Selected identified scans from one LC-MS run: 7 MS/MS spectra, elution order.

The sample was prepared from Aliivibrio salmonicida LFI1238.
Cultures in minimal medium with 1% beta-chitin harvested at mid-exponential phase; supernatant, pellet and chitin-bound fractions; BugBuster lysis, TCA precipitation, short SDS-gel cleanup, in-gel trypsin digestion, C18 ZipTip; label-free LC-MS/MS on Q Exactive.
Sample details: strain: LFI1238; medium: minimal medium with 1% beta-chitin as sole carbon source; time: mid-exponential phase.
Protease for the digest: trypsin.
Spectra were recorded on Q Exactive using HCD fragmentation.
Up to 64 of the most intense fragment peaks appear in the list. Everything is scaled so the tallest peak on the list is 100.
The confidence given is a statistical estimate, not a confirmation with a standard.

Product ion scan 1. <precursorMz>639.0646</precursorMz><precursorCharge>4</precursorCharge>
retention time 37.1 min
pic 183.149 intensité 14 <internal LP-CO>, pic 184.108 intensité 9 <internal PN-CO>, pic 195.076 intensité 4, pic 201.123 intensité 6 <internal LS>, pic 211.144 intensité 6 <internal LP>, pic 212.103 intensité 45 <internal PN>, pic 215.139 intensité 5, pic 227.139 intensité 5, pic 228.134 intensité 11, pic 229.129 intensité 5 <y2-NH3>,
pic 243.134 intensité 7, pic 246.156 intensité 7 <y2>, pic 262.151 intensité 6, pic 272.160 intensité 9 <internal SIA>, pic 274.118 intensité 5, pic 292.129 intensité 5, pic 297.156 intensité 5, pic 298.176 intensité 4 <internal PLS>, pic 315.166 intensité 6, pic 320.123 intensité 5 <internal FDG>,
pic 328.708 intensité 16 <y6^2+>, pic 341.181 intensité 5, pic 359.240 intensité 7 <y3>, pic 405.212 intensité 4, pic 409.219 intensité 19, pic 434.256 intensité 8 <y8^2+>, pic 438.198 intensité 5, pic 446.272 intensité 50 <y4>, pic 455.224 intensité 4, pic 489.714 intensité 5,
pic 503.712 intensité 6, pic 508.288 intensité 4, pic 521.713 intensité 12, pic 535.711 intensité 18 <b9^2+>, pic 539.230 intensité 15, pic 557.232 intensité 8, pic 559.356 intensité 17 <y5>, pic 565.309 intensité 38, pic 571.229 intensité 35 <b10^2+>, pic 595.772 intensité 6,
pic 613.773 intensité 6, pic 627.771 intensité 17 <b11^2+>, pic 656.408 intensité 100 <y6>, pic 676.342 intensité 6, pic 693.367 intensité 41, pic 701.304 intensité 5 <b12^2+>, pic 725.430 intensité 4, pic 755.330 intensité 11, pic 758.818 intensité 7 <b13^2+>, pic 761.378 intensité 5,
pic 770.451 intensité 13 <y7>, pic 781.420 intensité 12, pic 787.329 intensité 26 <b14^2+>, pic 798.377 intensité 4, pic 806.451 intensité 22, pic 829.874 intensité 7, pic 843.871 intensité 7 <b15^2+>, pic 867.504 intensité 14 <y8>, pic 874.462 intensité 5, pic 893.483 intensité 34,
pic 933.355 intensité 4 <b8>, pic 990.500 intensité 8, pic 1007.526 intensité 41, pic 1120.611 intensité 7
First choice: SAM(+15.99)M(+15.99)THNQHAIFDGLPNPLSIAR (near certain, 99%)

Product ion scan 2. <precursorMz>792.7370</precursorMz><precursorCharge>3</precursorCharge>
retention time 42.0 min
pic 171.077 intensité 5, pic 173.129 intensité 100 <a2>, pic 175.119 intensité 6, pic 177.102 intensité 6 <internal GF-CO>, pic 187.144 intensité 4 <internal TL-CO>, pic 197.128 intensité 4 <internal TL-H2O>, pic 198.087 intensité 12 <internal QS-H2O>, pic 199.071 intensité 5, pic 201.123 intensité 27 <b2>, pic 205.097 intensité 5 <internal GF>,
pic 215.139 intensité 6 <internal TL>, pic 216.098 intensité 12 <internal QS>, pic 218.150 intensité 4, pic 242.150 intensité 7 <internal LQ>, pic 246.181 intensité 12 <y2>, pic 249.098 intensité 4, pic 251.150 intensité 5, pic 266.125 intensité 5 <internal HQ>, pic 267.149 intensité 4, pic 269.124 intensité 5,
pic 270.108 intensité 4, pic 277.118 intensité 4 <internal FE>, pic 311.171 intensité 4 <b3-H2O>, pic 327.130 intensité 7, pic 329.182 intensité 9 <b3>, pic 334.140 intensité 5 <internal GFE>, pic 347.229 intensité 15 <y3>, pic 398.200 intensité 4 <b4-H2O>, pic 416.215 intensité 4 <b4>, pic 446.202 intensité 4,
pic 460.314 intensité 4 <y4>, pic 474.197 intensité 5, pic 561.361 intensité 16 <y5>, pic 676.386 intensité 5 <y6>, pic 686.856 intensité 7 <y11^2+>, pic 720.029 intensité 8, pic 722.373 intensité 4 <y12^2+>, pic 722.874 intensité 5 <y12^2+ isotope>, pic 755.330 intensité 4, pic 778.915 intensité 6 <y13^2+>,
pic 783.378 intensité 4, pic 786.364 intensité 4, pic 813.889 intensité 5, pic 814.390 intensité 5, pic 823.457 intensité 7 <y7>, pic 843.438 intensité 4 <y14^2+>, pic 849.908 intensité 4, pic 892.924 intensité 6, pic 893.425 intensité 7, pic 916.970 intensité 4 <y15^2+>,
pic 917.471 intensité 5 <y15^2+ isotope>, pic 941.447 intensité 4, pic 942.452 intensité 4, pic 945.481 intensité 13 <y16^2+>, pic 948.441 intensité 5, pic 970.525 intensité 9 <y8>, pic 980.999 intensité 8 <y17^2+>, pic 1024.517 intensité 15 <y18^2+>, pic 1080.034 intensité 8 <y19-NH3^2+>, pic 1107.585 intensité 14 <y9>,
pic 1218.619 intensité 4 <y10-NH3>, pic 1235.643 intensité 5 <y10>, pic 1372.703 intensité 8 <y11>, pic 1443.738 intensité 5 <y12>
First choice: SLQSAGFELAHQHFFDTLTVK (near certain, 99%)

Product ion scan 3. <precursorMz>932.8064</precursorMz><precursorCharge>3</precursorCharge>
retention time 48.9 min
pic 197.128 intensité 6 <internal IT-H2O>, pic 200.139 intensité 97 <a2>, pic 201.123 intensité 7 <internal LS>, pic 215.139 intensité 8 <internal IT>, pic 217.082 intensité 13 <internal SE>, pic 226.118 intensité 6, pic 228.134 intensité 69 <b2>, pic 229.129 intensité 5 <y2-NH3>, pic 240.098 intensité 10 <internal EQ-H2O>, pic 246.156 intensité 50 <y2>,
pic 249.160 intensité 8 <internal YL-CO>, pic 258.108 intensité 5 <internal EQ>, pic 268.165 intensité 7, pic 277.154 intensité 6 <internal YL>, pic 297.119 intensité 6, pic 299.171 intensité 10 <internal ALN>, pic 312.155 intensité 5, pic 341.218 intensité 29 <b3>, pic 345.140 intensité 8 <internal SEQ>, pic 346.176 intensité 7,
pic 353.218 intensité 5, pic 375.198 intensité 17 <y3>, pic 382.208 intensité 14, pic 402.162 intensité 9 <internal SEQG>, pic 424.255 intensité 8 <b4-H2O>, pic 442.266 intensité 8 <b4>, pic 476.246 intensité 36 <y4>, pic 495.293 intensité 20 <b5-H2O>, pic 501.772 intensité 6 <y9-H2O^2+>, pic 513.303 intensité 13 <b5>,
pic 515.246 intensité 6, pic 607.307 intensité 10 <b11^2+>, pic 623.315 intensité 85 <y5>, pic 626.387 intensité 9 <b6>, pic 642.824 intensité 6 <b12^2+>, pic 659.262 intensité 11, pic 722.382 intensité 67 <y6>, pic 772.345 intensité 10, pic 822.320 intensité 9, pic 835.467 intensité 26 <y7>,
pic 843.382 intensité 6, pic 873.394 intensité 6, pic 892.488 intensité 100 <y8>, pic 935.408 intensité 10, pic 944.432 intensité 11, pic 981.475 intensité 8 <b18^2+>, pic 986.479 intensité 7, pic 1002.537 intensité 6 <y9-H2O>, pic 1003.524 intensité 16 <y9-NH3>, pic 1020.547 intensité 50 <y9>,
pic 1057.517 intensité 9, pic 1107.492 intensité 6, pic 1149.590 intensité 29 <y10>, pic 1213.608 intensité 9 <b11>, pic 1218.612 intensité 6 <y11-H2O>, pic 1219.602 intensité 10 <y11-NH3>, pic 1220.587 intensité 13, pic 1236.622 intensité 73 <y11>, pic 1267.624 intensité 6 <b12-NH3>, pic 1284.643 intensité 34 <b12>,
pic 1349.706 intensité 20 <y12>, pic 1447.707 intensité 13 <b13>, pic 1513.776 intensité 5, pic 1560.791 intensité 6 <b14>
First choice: NIITALNKDDDAYLSEQGLVFTEAR (near certain, 99%)

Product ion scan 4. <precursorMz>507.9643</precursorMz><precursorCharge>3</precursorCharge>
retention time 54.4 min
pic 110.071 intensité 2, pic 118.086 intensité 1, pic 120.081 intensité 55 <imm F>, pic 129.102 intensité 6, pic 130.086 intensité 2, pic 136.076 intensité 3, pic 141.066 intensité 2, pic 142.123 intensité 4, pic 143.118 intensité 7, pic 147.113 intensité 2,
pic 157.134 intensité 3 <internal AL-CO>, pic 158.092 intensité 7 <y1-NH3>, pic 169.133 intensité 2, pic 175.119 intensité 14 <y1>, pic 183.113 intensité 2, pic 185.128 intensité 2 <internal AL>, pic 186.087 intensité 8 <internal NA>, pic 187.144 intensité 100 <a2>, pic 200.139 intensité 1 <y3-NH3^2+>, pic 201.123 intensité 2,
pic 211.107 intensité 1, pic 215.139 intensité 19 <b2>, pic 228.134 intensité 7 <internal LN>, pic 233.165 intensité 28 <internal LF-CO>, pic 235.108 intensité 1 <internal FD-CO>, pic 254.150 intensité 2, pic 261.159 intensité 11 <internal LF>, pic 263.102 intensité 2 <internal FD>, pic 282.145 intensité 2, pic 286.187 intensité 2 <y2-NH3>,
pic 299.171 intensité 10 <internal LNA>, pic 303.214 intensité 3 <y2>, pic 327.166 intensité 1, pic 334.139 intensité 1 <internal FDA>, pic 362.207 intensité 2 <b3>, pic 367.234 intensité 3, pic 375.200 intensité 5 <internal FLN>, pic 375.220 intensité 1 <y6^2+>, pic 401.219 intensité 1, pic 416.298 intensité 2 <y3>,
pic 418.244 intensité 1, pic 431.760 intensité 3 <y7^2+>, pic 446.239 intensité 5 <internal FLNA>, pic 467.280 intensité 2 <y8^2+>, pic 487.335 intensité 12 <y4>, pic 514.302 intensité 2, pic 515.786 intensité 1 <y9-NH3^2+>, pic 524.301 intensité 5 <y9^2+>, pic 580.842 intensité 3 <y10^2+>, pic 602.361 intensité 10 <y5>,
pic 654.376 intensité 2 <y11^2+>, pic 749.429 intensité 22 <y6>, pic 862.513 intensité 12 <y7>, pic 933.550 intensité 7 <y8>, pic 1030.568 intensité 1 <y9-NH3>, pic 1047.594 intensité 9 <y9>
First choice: TLFLNALFDAIKR (near certain, 99%)

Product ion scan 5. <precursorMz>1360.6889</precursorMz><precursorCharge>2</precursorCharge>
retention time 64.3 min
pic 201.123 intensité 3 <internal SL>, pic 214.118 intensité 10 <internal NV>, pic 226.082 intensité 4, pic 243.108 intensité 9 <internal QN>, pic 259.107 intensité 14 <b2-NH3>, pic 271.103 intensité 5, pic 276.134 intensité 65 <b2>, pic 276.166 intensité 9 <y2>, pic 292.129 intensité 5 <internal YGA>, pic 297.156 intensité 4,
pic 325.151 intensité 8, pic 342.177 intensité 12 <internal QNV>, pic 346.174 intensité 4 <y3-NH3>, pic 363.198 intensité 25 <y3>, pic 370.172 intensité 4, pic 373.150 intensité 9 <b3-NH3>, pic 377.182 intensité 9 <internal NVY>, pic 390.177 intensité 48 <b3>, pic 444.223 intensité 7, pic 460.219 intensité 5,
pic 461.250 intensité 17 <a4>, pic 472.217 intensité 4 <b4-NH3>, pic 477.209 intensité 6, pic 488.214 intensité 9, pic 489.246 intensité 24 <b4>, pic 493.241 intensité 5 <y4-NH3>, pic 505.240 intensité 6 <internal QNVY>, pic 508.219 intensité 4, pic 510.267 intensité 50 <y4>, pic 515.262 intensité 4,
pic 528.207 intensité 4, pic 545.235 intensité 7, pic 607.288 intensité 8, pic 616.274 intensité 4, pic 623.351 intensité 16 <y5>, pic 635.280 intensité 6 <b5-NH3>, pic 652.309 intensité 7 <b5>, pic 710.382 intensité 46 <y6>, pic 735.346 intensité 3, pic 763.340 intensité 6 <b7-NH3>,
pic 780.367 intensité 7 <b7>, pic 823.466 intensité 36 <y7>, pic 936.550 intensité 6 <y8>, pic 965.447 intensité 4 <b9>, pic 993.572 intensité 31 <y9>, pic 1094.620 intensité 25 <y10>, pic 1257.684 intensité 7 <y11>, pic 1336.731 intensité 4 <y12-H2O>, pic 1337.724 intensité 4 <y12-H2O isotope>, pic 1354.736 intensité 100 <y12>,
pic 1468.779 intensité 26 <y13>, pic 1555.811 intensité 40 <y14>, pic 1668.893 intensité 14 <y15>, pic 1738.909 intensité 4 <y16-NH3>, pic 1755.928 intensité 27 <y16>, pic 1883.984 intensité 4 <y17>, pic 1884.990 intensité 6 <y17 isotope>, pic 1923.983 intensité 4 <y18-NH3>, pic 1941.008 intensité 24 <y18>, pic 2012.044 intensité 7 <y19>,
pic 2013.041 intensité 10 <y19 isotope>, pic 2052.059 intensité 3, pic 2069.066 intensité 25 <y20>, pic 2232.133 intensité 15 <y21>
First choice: FQNVYGAGQSLSNPYTGILSIFSTR (near certain, 99%)

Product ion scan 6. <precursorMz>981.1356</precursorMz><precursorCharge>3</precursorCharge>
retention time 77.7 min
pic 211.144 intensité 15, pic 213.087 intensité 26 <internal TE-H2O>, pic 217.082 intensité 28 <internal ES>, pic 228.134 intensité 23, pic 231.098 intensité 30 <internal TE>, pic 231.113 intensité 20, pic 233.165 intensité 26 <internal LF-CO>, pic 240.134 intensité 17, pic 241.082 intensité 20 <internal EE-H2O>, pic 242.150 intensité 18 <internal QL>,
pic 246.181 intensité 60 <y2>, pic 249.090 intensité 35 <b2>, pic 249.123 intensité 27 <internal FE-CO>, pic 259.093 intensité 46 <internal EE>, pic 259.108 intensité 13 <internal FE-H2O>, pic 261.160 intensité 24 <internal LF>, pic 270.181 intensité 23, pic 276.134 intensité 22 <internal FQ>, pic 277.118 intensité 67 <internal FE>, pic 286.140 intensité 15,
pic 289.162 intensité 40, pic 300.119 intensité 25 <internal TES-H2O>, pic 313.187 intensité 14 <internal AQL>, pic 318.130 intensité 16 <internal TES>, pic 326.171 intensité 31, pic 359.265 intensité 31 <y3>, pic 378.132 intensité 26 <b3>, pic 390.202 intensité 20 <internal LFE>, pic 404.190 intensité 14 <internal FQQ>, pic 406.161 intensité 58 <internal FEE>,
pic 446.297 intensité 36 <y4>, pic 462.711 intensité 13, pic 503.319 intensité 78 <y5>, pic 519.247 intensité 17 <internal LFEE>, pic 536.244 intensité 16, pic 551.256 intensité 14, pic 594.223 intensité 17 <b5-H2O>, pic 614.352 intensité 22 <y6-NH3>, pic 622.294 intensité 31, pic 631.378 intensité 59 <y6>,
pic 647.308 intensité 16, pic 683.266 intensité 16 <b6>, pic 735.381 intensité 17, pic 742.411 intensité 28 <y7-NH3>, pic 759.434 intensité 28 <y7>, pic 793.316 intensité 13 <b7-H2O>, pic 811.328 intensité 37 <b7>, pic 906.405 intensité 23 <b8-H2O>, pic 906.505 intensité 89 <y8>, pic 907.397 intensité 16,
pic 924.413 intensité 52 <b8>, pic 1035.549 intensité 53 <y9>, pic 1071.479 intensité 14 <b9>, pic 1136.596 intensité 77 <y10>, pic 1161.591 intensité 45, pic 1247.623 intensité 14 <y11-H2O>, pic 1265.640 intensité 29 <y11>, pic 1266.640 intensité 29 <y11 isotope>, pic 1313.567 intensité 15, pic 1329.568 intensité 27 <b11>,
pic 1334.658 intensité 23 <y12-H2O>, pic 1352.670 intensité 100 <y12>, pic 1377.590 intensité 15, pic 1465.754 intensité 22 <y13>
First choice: M(+15.99)TESFAQLFEEFLSETEFQQGSIVK (near certain, 99%)

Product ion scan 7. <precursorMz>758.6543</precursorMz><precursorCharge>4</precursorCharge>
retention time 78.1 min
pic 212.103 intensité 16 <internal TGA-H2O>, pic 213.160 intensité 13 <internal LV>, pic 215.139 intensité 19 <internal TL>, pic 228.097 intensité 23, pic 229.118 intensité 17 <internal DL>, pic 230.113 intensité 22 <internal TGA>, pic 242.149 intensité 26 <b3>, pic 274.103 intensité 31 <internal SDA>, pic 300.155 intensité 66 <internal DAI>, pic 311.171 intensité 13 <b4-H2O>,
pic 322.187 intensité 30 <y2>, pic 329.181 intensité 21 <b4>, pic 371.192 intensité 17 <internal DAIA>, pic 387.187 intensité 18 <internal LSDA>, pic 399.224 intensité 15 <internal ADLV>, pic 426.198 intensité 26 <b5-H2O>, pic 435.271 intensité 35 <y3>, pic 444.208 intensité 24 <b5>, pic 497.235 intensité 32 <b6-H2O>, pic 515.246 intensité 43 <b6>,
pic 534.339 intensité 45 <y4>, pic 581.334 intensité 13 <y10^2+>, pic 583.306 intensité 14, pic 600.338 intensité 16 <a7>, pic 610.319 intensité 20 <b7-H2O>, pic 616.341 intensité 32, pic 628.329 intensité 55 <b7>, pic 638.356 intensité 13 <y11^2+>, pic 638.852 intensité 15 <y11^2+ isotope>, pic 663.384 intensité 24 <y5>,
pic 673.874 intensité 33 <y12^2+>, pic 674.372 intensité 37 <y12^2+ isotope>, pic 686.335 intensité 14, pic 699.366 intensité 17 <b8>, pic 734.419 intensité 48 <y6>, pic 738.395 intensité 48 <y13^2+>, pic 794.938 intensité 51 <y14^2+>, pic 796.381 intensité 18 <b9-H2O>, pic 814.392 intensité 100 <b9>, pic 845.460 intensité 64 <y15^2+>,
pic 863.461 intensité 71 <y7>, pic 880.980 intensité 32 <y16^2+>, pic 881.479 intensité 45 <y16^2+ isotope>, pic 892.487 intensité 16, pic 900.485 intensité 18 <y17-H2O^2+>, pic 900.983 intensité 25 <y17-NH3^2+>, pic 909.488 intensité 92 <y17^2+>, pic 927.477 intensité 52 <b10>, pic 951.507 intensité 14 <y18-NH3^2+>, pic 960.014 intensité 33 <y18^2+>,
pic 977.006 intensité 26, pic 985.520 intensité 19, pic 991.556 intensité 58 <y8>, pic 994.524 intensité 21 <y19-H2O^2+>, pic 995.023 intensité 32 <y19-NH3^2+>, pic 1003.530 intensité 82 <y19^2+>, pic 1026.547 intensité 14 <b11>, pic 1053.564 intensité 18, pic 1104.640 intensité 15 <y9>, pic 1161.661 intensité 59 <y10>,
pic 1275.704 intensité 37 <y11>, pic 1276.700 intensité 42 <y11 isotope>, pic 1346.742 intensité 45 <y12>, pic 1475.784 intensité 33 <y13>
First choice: AGLSDAIADLVSTGATLEANGLKEAEVIFR (near certain, 99%)